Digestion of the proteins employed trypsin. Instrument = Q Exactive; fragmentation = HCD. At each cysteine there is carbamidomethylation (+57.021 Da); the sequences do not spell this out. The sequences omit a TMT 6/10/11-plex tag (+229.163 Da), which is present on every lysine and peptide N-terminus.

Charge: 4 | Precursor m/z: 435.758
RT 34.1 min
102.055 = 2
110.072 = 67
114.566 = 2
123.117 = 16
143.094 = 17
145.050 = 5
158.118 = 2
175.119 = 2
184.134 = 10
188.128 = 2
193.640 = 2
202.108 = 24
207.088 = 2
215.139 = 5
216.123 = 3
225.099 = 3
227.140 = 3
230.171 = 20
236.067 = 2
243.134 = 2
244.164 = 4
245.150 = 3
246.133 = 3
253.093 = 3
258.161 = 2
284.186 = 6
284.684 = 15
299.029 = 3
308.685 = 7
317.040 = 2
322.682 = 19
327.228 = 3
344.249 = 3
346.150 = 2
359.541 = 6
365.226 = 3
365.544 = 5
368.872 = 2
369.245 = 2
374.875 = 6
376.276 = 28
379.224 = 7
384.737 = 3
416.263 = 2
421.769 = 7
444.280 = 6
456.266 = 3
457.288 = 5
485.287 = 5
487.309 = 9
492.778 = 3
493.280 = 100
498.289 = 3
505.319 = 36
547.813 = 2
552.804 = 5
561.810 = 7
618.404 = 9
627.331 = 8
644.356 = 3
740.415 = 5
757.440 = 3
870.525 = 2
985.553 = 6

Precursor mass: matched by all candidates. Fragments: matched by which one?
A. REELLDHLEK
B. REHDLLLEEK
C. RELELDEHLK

Answer: A
Compare the matched b and y ions: 14 for A, 5 for B and 8 for C.

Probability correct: 99%
Labelled peaks:
493.280	b6++
110.072	imm H
505.319	y2
376.276	y1
230.171	whole tag
322.682	b3++
487.309	y2-H2O
618.404	y3
627.331	b3-NH3
379.224	b4++
561.810	b7++
985.553	b6
374.875	b7+++
552.804	b7-H2O++
740.415	b4-NH3
215.139	internal EL-CO
644.356	b3
498.289	b2-NH3
253.093	internal DH
225.099	internal DH-CO
757.440	b4
193.640	b1++
870.525	b5
102.055	imm E
258.161	b2++
243.134	internal EL